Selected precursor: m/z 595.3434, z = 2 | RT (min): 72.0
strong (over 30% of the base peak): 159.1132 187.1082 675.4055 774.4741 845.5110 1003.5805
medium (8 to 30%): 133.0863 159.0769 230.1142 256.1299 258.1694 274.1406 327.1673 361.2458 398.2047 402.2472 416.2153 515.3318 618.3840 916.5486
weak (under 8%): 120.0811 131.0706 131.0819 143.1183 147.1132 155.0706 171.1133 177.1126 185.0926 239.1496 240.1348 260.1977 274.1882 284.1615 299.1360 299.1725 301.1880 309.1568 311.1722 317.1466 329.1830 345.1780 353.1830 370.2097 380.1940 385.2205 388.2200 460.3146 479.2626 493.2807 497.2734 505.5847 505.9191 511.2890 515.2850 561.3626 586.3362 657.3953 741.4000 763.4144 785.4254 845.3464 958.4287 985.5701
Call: SVSAAVGGTVTIK
Confidence: firm
Chemical formula: C51H92N14O18
Mass error: +0.7 ppm
Explained intensity: 80%
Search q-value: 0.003
Measured neutral mass: 1188.672 Da
Peak annotations: 675.4055 [y7], 159.1132 [a2], 1003.5805 [y11], 774.4741 [y8], 845.5110 [y9], 187.1082 [b2], 398.2047 [b5-H2O], 327.1673 [b4-H2O], 916.5486 [y10], 230.1142 [int(SAA)], 618.3840 [y6], 416.2153 [b5], 256.1299 [b3-H2O], 274.1406 [b3], 361.2458 [y3], 159.0769 [int(SA)], 329.1830 [int(VSAA)], 131.0819 [int(SA-CO)], 147.1132 [y1], 345.1780 [b4], 497.2734 [b6-H2O], 388.2200 [a5], 260.1977 [y2], 985.5701 [y11-H2O], 460.3146 [y4], 143.1183 [int(AV-CO)], 299.1725 [int(AAVG)], 657.3953 [y7-H2O], 561.3626 [y5], 515.2850 [b6], 171.1133 [int(AV)], 586.3362 [precursor-H2O++]

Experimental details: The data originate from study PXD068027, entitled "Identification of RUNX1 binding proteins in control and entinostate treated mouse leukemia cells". The sample derives from Mus musculus. Experimental condition: strain: CM+ leukemia cells (Cbfb+/56M, Mx1-Cre+), mixed C57BL/6;129S background; material: leukemia cells, nuclear lysate; health: acute myeloid leukemia; treatment: entinostat; time: 24 h; extract: anti-RUNX1 immunoprecipitation. The protease here was trypsin. Instrument and fragmentation method: Orbitrap Fusion Lumos, HCD.